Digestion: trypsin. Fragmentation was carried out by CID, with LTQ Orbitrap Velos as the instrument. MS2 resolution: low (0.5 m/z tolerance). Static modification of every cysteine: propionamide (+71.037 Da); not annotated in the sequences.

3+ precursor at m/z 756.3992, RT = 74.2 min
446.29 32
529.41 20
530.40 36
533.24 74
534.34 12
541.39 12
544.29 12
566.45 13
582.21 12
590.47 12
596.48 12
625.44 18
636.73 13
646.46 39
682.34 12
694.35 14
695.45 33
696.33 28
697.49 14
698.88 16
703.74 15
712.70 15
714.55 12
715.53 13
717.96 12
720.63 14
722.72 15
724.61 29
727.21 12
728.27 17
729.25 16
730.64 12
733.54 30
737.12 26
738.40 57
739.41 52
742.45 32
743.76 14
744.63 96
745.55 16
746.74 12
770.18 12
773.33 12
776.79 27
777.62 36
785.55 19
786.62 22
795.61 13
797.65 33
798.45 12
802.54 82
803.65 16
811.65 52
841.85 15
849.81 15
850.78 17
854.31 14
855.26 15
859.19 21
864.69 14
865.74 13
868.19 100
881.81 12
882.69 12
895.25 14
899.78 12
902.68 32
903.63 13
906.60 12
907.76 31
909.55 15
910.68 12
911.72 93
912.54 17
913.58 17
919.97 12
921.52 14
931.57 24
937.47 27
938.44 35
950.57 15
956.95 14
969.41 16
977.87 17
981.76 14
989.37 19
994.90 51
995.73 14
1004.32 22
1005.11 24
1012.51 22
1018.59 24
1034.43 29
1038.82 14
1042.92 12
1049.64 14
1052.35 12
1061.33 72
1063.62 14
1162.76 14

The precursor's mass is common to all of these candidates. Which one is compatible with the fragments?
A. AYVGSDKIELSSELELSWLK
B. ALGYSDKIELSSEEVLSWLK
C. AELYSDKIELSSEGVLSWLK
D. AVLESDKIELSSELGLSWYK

(C)
Matched b and y ions per candidate: 13 for A, 12 for B, 20 for C and 7 for D.

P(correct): 99%
Ions assigned:
mz,ion
446.29,y3
530.40,y14 3+
533.24,y4
534.34,y4 13C
625.44,b11 2+
646.46,y5
733.54,b13 2+
802.54,y7
803.65,y7 13C
811.65,b15 2+
868.19,b16 2+
911.72,b17 2+
931.57,y8
1018.59,y9
1049.64,b9
1061.33,b19 2+
1162.76,b10